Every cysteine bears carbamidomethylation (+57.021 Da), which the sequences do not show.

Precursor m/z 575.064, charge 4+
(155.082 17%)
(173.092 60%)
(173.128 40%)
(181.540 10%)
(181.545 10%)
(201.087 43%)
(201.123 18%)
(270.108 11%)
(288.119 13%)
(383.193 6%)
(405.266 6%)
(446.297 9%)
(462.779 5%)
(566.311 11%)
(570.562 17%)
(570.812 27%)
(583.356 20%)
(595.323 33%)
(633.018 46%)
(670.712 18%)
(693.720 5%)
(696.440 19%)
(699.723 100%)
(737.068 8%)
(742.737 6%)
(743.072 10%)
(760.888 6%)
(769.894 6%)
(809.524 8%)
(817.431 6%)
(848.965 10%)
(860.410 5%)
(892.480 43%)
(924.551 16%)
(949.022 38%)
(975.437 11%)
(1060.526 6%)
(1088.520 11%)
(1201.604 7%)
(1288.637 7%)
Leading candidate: AQ(deam)SLLSTDREASIDILHSIVK (almost certain)
PTMs: deamidation on Q2 | Chemical formula: C99H169N27O35 | Observed mass: 2296.227 Da | Order not shown by the fragments: T7-I13, S18-K21
Interpreted peaks:
(155.082 17%) ?
(173.092 60%) a2
(173.128 40%) SL-CO internal
(181.540 10%) ?
(181.545 10%) ?
(201.087 43%) b2
(201.123 18%) SL internal
(270.108 11%) b3-H2O
(288.119 13%) b3
(383.193 6%) b4-H2O
(405.266 6%) y7++
(446.297 9%) y4
(462.779 5%) y8++
(566.311 11%) y15+++
(570.562 17%) precursor-H2O++++
(570.812 27%) precursor-NH3++++
(583.356 20%) y5
(595.323 33%) y16+++
(633.018 46%) y17+++
(670.712 18%) y18+++
(693.720 5%) ?
(696.440 19%) y6
(699.723 100%) y19+++
(737.068 8%) ?
(742.737 6%) y20+++
(743.072 10%) y20+++ isotope
(760.888 6%) ?
(769.894 6%) ?
(809.524 8%) y7
(817.431 6%) ?
(848.965 10%) y15++
(860.410 5%) ?
(892.480 43%) y16++
(924.551 16%) y8
(949.022 38%) y17++
(975.437 11%) ?
(1060.526 6%) ?
(1088.520 11%) ?
(1201.604 7%) ?
(1288.637 7%) ?

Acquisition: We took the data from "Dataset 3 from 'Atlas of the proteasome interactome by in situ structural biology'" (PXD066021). The sample originates from Homo sapiens. Experimental condition: strain: HCT116; material: cells; genotype: RPN11 biotin-TEV tagged knock-in; treatment: in situ SDA UV crosslinking. Enzymatic digestion was performed using trypsin. Spectra from Orbitrap Eclipse.